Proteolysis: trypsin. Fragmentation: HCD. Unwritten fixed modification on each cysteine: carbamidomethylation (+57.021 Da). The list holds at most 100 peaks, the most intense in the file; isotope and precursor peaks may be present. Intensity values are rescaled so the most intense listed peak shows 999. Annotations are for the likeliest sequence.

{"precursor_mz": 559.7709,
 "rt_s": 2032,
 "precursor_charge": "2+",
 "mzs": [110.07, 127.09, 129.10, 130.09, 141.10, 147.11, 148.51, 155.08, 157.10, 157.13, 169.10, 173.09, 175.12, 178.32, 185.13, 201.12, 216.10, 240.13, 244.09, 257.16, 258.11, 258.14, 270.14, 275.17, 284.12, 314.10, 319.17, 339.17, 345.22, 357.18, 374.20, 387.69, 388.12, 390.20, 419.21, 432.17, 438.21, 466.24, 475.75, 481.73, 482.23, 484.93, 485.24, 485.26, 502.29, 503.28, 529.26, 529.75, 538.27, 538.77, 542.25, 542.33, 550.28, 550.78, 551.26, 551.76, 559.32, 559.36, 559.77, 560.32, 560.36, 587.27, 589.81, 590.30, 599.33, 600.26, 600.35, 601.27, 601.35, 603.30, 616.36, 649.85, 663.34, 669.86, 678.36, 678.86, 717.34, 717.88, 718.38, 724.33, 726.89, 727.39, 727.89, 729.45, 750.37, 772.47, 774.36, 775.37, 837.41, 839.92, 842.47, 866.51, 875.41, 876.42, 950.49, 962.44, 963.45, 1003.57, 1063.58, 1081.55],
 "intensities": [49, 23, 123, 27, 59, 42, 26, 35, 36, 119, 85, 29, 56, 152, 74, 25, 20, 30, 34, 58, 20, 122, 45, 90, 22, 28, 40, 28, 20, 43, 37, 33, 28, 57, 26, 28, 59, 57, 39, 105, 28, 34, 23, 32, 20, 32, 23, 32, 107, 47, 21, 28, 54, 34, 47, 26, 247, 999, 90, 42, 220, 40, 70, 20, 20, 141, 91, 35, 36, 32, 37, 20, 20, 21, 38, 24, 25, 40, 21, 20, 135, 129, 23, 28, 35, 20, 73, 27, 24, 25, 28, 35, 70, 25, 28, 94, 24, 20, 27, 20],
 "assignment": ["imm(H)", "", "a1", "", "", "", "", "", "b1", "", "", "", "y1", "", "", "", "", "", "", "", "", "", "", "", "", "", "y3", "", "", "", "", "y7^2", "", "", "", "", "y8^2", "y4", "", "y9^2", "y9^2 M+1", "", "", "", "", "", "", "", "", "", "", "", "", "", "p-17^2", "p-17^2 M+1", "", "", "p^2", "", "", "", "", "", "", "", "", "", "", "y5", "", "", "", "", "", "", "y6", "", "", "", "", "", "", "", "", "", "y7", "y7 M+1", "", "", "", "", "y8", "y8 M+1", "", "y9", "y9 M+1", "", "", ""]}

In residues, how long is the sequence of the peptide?
A total of 10 residues.

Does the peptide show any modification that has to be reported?
Yes. What should be reported: carbamylation on the N-terminus.

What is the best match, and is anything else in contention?
(+43.01)-LSTGNHFGSR
Confidence: fairly high

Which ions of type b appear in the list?
b1.